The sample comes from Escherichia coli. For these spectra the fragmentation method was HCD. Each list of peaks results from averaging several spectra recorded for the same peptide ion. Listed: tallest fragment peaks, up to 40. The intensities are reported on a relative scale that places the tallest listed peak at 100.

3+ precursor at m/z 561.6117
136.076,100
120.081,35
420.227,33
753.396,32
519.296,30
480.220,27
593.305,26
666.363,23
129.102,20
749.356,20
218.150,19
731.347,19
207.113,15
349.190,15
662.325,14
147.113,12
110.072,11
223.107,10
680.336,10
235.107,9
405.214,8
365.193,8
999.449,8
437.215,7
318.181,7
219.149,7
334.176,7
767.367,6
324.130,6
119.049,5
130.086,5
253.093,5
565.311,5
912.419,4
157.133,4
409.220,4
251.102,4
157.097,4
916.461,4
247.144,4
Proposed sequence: (+43.01)-IAHDISSYSFVAMAK
Chance of being right: 0.99
Lower-ranked matches: none
Mods: carbamylation on the N-terminus; Calculated monoisotopic mass: 1681.8134 Da; Protein match: Enoyl-[acyl-carrier-protein] reductase [NADH] FabI (fabI, P0AEK4); Position in protein: 115-129; Species: Escherichia coli; Residues the ladder does not order: A2-H3
Fragment annotation: 110.072 is H immonium | 120.081 is F immonium | 129.102 is a1+ | 130.086 is y1-NH3+ | 136.076 is Y immonium | 147.113 is y1+ | 157.097 is b1+ | 207.113 is internal-SF-CO | 218.150 is y2+ | 219.149 is internal-FV-CO | 223.107 is internal-SY-CO | 235.107 is internal-SF | 247.144 is internal-FV | 251.102 is internal-SY | 253.093 is internal-HD | 318.181 is internal-FVA | 324.130 is internal-AHD | 334.176 is internal-SFV | 349.190 is y3+ | 365.193 is b3+ | 405.214 is internal-SFVA | 420.227 is y4+ | 437.215 is internal-AHDI | 480.220 is b4+ | 519.296 is y5+ | 565.311 is a5+ | 593.305 is b5+ | 662.325 is b6-H2O+ | 666.363 is y6+ | 680.336 is b6+ | 749.356 is b7-H2O+ | 753.396 is y7+ | 767.367 is b7+ | 912.419 is b8-H2O+ | 916.461 is y8+ | 999.449 is b9-H2O+